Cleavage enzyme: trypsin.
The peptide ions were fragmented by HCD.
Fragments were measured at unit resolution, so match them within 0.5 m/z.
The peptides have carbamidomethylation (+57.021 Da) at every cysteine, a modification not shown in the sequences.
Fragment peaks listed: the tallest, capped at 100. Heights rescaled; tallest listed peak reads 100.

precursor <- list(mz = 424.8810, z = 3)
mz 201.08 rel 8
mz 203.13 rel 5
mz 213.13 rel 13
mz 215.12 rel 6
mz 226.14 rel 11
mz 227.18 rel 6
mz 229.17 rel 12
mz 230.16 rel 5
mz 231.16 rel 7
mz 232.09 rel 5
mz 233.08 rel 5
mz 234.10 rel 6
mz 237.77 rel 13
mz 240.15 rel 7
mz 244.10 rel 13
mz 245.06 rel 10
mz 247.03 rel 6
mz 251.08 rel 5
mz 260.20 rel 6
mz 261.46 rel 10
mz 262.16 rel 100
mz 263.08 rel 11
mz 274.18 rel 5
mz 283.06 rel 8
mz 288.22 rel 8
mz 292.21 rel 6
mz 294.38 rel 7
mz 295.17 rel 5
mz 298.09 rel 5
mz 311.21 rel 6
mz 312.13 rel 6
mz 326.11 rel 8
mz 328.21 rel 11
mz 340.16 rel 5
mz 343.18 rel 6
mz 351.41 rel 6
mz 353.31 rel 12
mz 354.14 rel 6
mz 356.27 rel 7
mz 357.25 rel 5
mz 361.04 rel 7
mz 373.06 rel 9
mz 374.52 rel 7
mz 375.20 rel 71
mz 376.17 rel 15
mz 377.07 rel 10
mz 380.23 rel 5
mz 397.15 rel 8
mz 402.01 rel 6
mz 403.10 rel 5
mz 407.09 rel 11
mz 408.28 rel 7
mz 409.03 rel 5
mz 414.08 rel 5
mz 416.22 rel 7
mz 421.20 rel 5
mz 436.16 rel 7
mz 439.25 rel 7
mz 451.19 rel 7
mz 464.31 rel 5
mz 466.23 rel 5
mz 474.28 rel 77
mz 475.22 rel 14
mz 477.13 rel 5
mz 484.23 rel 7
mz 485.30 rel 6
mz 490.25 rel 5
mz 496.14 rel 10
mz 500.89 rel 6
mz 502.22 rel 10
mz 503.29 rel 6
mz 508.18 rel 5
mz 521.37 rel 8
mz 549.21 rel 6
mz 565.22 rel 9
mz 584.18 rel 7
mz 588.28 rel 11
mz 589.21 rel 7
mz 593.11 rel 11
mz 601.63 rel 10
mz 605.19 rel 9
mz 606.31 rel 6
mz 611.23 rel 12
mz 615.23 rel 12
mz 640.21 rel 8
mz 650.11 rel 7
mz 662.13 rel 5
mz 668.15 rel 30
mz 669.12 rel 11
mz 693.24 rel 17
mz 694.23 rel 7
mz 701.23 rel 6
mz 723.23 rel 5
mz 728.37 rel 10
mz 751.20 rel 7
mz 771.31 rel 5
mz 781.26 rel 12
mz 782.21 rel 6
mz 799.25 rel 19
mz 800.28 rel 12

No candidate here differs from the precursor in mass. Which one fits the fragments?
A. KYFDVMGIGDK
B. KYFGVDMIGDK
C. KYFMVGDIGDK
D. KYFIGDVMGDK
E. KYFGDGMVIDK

The peptide is KYFGDGMVIDK (E). Match counts for b and y ions: 5 for A, 7 for B, 6 for C, 5 for D and 12 for E.

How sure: 0.99
Peak identities: y2 262.16, y3 375.20, y4 474.28, y4²⁺ 237.77, y5 605.19, b2 292.21, b3 439.25, b4 496.14, b5 611.23, b6 668.15, b7 799.25, y2-H2O 244.10, y5-NH3 588.28, b3-H2O 421.20, b7-H2O 781.26, y3 iso1 376.17, y4 iso1 475.22, b6 iso1 669.12, b7-H2O iso1 782.21, b7 iso1 800.28